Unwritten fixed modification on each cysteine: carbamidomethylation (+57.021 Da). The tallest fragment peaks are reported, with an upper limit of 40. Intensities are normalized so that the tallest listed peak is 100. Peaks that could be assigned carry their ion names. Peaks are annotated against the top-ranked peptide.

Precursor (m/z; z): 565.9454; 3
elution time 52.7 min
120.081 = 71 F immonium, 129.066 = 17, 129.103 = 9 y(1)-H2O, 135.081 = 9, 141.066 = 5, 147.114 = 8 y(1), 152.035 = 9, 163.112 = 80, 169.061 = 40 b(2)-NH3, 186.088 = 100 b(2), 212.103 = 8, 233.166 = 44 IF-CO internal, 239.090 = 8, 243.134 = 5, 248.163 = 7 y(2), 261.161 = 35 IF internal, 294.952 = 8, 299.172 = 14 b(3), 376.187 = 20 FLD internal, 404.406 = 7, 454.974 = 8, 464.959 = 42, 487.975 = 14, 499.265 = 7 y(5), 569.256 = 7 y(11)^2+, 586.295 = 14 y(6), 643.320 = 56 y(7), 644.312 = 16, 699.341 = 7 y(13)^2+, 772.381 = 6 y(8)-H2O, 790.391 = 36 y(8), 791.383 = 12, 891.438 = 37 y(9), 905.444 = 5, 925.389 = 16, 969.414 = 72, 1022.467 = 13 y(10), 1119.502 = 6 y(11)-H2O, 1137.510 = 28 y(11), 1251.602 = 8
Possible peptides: {"GQIFLDMTFGSGGHTK": "99%"}
Elemental formula: C75H114N20O23S | Monoisotopic mass: 1694.8086 Da | Precursor error: +3.4 ppm | Bonds covered: 11 of 15 | Order not fixed by the main ion series: G1-Q2, F4-L5, G12-H14

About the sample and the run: The sample is from Homo sapiens. Cleaved with trypsin. Frag. method: HCD.